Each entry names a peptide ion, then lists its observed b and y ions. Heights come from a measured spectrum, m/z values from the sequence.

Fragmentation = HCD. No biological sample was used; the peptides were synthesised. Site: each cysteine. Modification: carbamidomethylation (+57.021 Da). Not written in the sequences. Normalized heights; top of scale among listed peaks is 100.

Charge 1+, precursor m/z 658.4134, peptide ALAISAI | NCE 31
<pre>
132.102   3 "y(1)",
185.128   39 "b(2)",
203.139   7 "y(2)",
256.166   100 "b(3)",
290.171   8 "y(3)",
369.250   7 "b(4)",
403.255   3 "y(4)",
456.282   8 "b(5)",
527.319   4 "b(6)"
</pre>

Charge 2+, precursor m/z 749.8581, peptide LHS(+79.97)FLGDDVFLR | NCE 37
<pre>
175.119   30 "y(1)",
251.150   100 "b(2)",
288.203   4 "y(2)",
418.149   5 "b(3)",
435.271   6 "y(3)",
534.340   36 "y(4)",
565.217   2 "b(4)",
649.367   29 "y(5)",
693.316   7 "y(11)^2",
764.394   5 "y(6)",
821.415   38 "y(7)",
934.499   28 "y(8)",
1081.568   37 "y(9)",
1248.566   5 "y(10)"
</pre>

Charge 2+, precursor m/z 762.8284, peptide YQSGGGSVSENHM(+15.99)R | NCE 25
<pre>
292.129   47 "b(2)",
322.154   8 "y(2)",
379.161   8 "b(3)",
459.213   11 "y(3)",
573.256   8 "y(4)",
573.751   16 "y(11)^2",
617.267   82 "y(12)^2",
681.297   18 "y(13)^2",
702.299   11 "y(5)",
789.331   23 "y(6)",
888.399   13 "y(7)",
975.431   9 "y(8)",
1089.474   9 "y(10)",
1146.496   20 "y(11)",
1203.503   9 "b(12)",
1233.528   100 "y(12)"
</pre>

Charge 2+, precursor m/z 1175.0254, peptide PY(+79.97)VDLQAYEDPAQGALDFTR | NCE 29
<pre>
175.119   5 "y(1)",
341.090   32 "b(2)",
423.235   22 "y(3)",
440.158   48 "b(3)",
538.262   11 "y(4)",
555.185   51 "b(4)",
668.269   23 "b(5)",
779.405   32 "y(7)",
796.328   25 "b(6)",
867.365   20 "b(7)",
1075.553   100 "y(10)",
1159.471   7 "b(9)",
1190.580   24 "y(11)",
1274.498   26 "b(10)",
1319.623   27 "y(12)",
1482.686   27 "y(13)",
1553.723   33 "y(14)",
1681.782   8 "y(15)"
</pre>

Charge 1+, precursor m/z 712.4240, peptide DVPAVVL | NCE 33
<pre>
132.102   2 "y(1)",
215.103   6 "b(2)",
231.170   5 "y(2)",
312.155   18 "b(3)",
330.239   8 "y(3)",
383.193   97 "b(4)",
482.261   100 "b(5)",
498.329   95 "y(5)",
581.329   24 "b(6)"
</pre>

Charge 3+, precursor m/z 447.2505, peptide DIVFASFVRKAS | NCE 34
<pre>
106.050   22 "y(1)",
177.087   5 "y(2)",
229.118   83 "b(2)",
305.182   5 "y(3)",
328.187   8 "b(3)",
354.214   11 "y(6)^2",
397.730   35 "y(7)^2",
433.248   66 "y(8)^2",
461.283   16 "y(4)",
506.782   90 "y(9)^2",
556.317   39 "y(10)^2",
560.352   29 "y(5)",
707.420   31 "y(6)",
794.452   92 "y(7)",
865.489   100 "y(8)",
1012.557   12 "y(9)"
</pre>

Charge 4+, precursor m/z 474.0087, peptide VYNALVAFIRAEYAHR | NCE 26
<pre>
175.119   4 "y(1)",
263.139   8 "b(2)",
377.182   6 "b(3)",
383.215   1 "y(3)",
388.209   3 "y(9)^3",
411.888   4 "y(10)^3",
444.911   2 "y(11)^3",
448.219   10 "b(4)",
451.733   2 "y(7)^2",
508.275   12 "y(8)^2",
546.278   3 "y(4)",
561.303   7 "b(5)",
581.809   37 "y(9)^2",
617.328   100 "y(10)^2",
660.372   2 "b(6)",
666.862   80 "y(11)^2",
723.404   38 "y(12)^2",
758.923   16 "y(13)^2",
815.944   5 "y(14)^2"
</pre>

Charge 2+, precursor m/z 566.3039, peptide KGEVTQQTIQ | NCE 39
<pre>
147.076   100 "y(1)",
186.124   2 "b(2)",
260.160   15 "y(2)",
315.166   6 "b(3)",
322.174   3 "b(6)^2",
414.235   19 "b(4)",
436.727   5 "b(8)^2",
515.282   12 "b(5)",
643.341   16 "b(6)",
771.400   10 "b(7)",
872.447   11 "b(8)",
985.531   2 "b(9)"
</pre>

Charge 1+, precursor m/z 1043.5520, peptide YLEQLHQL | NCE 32
<pre>
260.160   18 "y(2)",
277.155   29 "b(2)",
397.219   100 "y(3)",
406.197   20 "b(3)",
510.303   15 "y(4)",
534.256   39 "b(4)",
638.362   9 "y(5)",
647.340   29 "b(5)",
767.405   12 "y(6)",
784.399   58 "b(6)",
880.489   2 "y(7)",
912.457   38 "b(7)"
</pre>

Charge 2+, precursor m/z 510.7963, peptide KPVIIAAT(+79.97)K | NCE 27
<pre>
147.113   49 "y(1)",
226.155   56 "b(2)",
325.223   19 "b(3)",
438.307   25 "b(4)",
446.749   37 "y(8)^2",
470.201   16 "y(4)",
551.392   19 "b(5)",
583.285   19 "y(5)",
622.429   25 "b(6)",
693.466   96 "b(7)",
696.369   32 "y(6)",
892.490   100 "y(8)"
</pre>

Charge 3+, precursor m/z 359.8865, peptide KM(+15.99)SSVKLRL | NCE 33
<pre>
132.102   2 "y(1)",
265.195   5 "y(4)^2",
276.138   2 "b(2)",
288.203   54 "y(2)",
314.729   4 "y(5)^2",
358.245   10 "y(6)^2",
363.170   3 "b(3)",
401.287   100 "y(3)",
401.761   17 "y(7)^2",
450.202   5 "b(4)",
475.279   6 "y(8)^2",
529.382   81 "y(4)",
549.270   2 "b(5)",
628.450   15 "y(5)",
715.482   17 "y(6)",
802.515   9 "y(7)"
</pre>

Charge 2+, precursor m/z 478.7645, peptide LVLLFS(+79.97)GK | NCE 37
<pre>
147.113   22 "y(1)",
204.134   16 "y(2)",
213.160   100 "b(2)",
326.244   11 "b(3)",
371.133   7 "y(3)",
518.201   7 "y(4)",
631.285   13 "y(5)",
744.369   15 "y(6)",
843.438   4 "y(7)"
</pre>

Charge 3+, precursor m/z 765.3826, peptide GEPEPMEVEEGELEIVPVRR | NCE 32
<pre>
175.119   3 "y(1)",
187.071   5 "b(2)",
284.124   2 "b(3)",
413.167   2 "b(4)",
491.314   1 "y(8)^2",
527.341   3 "y(4)",
584.346   4 "y(10)^2",
648.867   5 "y(11)^2",
713.388   10 "y(12)^2",
739.494   1 "y(6)",
762.923   13 "y(13)^2",
827.444   17 "y(14)^2",
892.964   11 "y(15)^2",
941.491   100 "y(16)^2",
1006.012   6 "y(17)^2",
1054.538   20 "y(18)^2"
</pre>

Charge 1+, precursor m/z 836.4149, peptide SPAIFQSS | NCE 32
<pre>
106.050   3 "y(1)",
185.092   16 "b(2)",
256.129   100 "b(3)",
321.140   4 "y(3)",
369.213   40 "b(4)",
468.209   3 "y(4)",
516.282   13 "b(5)",
644.340   5 "b(6)"
</pre>